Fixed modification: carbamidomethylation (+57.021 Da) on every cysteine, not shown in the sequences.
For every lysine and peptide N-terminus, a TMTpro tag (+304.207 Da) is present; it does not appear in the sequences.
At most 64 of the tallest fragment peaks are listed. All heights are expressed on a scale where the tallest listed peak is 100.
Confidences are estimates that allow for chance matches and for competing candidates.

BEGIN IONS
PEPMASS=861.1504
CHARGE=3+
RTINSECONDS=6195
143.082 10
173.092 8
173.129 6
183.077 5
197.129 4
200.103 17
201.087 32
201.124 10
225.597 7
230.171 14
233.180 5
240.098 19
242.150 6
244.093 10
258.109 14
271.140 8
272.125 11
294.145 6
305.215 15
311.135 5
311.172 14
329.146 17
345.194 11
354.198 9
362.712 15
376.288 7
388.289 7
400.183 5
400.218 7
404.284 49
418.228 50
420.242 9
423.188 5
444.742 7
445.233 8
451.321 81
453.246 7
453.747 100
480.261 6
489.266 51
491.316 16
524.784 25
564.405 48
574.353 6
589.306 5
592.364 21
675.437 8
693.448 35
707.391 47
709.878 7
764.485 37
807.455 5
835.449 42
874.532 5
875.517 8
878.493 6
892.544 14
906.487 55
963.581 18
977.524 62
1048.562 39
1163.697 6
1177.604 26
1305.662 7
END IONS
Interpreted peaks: 451.321: y1 +K; 564.405: y2 +L; 693.448: y3 +E; 764.485: y4 +A; 892.544: y5 +Q; 963.581: y6 +A; 1163.697: y8 +SL; 404.284: b1 +V; 491.316: b2 +S; 592.364: b3 +T; 707.391: b4 +D; 835.449: b5 +Q; 906.487: b6 +A; 977.524: b7 +A; 1048.562: b8 +A; 1177.604: b9 +E; 1305.662: b10 +Q; 675.437: y3-H2O; 874.532: y5-H2O; 875.517: y5-NH3; 574.353: b3-H2O; 376.288: a1; 807.455: a5; 878.493: a6; 143.082: int. AA; 173.092: int. AE-CO; 173.129: int. LS-CO; 183.077: int. AE-H2O; 200.103: int. QA; 201.087: int. AE; 201.124: int. LS; 240.098: int. EQ-H2O; 242.150: int. QL; 244.093: int. DQ; 258.109: int. EQ; 271.140: int. QAA; 272.125: int. AAE; 311.135: int. AEQ-H2O; 329.146: int. AEQ; 400.183: int. AAEQ; 400.218: int. SLAQ; 305.215: whole tag
Candidates: {"VSTDQAAAEQLSLAQAELK": "high"}
Chemical formula: C99[13C]14H191N25[15N]4O38
Bond coverage: 17 of 18
Species: Rattus norvegicus
Observed mass: 2580.429 Da
Stretches of unproven order: S12-L13

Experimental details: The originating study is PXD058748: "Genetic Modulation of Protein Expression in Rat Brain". Organism: Rattus norvegicus. Recorded for this sample: material: whole brain. Peptides were generated by digestion with trypsin. Instrument: Orbitrap Fusion; fragmentation: HCD.